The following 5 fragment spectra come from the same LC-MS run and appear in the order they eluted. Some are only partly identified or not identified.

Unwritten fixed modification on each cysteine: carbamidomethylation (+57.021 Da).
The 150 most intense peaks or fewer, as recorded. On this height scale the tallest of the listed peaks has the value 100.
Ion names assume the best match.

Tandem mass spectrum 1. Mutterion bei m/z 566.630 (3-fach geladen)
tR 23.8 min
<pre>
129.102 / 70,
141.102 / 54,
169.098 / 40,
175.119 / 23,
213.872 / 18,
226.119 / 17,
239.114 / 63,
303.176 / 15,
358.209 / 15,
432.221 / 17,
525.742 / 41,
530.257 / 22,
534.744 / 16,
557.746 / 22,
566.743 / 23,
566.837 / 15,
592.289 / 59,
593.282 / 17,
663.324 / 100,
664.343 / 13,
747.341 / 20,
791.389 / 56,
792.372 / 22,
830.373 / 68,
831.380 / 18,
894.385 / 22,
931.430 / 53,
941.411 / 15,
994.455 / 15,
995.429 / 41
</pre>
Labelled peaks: y1 (175.119), y5 (592.289), y6 (663.324), y7 (791.389), b2 (169.098), a2 (141.102)
Matches: {"APALKSNPQQAGVCTR": "good, 90%"}
PTMs: only the fixed ones
Intensity explained: 34%
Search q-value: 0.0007
Neutral mass: 1696.868 Da
Residues the ladder does not order: A1-P2, A3-Q9, G12-T15
Likely interfering peptide: HTM(ox)WEEGAR, 2+, precursor 566.75. Ions: b2 (239.114), y3 (303.176), y4 (432.221), y6 (747.341), y7 (894.385), y8 (995.429)

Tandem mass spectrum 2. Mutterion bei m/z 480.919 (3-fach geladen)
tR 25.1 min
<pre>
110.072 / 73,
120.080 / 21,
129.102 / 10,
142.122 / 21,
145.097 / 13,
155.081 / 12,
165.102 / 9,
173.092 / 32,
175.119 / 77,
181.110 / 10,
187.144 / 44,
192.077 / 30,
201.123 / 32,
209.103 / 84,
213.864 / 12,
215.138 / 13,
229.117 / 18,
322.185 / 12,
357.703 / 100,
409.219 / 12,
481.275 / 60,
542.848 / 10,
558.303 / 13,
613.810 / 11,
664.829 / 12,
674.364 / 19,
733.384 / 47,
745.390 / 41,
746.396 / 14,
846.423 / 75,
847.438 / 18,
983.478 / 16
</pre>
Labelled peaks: y1 (175.119), y6 (745.390), y7 (846.423), y8 (983.478), y11^2 (613.810), b2 (215.138), a2 (187.144), immonium H (110.072), y6+i (746.396)
Matches: {"ITATAHTQIEAER": "good, 90%"}
PTMs: none
Intensity explained: 37%
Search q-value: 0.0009
Protein: F0F1 ATP synthase subunit B (NMQ05_10740, A0ACD4B1V9)
Neutral mass: 1439.735 Da
Residues the ladder does not order: I1-T2, A3-A5, Q8-E12

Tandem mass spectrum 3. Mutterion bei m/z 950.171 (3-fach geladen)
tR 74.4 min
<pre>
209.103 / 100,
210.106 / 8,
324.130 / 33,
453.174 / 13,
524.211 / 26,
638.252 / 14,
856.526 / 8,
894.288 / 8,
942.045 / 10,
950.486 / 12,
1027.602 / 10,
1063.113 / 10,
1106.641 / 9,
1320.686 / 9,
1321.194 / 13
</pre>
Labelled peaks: y17^2 (942.045), y25^2 (1320.686), b2 (209.103), b3 (324.130), b4 (453.174), b5 (524.211), b6 (638.252), b2+i (210.106), y25^2+i (1321.194)
Matches: {"AHDEANSAGIGDLVLINETRPLSATKR": "tentative, 60%"}
Neutral mass: 2847.491 Da

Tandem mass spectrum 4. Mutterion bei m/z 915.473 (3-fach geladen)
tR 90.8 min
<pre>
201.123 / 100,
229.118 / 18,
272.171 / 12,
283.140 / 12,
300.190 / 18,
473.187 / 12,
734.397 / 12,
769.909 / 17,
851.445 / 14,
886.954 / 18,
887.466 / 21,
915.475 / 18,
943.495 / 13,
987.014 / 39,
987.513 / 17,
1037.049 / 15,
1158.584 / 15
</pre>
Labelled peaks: y2 (272.171), y14^2 (734.397), y15^2 (769.909), y16^2 (851.445), y17^2 (886.954), y18^2 (943.495), y19^2 (987.014), y22^2 (1158.584), b2 (201.123), b3 (300.190), int(VE) (229.118), int(PGQ) (283.140), int(VEED) (473.187), y19^2+i (987.513)
Matches: {"SIVEEDVSLAYAAPGQPGALANYRPR": "good, 90%"}
PTMs: none
Intensity explained: 85%
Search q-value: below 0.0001
Neutral mass: 2743.397 Da
Residues the ladder does not order: S1-I2, E5-V7, A13-R24, P25-R26

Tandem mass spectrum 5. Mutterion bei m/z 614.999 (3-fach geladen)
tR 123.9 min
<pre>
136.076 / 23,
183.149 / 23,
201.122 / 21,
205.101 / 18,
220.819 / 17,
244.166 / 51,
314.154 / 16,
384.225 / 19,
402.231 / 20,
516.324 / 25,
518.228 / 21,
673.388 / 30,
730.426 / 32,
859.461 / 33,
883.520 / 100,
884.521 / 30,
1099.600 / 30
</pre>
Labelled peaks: y2 (244.166), y4 (402.231), y7 (673.388), y9 (883.520), y11 (1099.600), b5 (518.228), y4-18 (384.225), b3-18 (314.154), a2 (205.101), int(TV) (201.122), y9+i (884.521)
Matches: {"MTVADIISEPLSAIGTPK": "good, 90%"}
PTMs: none
Intensity explained: 70%
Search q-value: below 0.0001
Neutral mass: 1841.975 Da
Residues the ladder does not order: M1-D5, S8-E9, P10-L11, S12-I14, G15-T16, P17-K18

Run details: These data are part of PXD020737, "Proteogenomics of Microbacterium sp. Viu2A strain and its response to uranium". Source species: Microbacterium sp. Shotgun proteomics of the bacterium Microbacterium sp. Viu2A exposed to 10 µM uranyl nitrate versus an unexposed control. Cells were sampled 30 min, 4 h and 24 h after exposure, and proteins were identified against a database derived from the strain's complete genome. Experimental condition: strain: Viu2A. The protease used was trypsin. What were the spectra measured on? Q Exactive HF.